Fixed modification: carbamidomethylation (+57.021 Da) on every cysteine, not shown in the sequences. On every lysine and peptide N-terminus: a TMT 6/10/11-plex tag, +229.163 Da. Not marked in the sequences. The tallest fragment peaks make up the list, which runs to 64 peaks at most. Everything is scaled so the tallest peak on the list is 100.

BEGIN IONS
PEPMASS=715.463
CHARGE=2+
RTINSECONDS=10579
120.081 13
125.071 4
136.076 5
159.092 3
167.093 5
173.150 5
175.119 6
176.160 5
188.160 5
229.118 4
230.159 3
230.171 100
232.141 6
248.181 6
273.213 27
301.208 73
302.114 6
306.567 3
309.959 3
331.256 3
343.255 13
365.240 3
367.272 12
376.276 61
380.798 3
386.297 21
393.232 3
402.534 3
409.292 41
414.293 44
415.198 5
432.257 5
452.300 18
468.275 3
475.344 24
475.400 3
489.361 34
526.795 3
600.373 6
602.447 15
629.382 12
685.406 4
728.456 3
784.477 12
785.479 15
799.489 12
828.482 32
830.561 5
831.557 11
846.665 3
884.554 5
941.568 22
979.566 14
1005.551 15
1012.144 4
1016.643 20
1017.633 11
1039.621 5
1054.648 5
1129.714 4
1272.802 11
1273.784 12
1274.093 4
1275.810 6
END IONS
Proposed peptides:
- AIWDLILK, probability 99%
Modified residues: only the fixed ones | Formula: C64[13C]8H118N12[15N]2O15 | Theoretical neutral mass: 1428.9110 Da | Backbone bonds with an ion: 6 of 7 | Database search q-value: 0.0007 | From protein: ATP-binding cassette sub-family A member 2 (ABCA2, Q9BZC7) | Protein's organism: Homo sapiens | Stretches of unproven order: D4-L5
Labelled peaks:
- y1, 376.276
- y2, 489.361
- y3, 602.447
- y5, 830.561
- y6, 1016.643
- y7, 1129.714
- b1, 301.208
- b2, 414.293
- b3, 600.373
- b5, 828.482
- b6, 941.568
- b7, 1054.648
- a1, 273.213
- a2, 386.297
- int. DL, 229.118
- int. WD, 302.114
- int. IWD, 415.198
- imm W, 159.092
- whole tag, 230.171

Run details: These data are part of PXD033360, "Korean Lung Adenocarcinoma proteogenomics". The sample derives from Homo sapiens. Sample details: material: lung tissue; clinical group: never-smoker lung adenocarcinoma without EGFR or ALK alteration; extract: tryptic peptides, high-pH reversed-phase fraction, global proteome; fraction: 6. Peptides were generated by digestion with trypsin. Acquired on Q Exactive with HCD.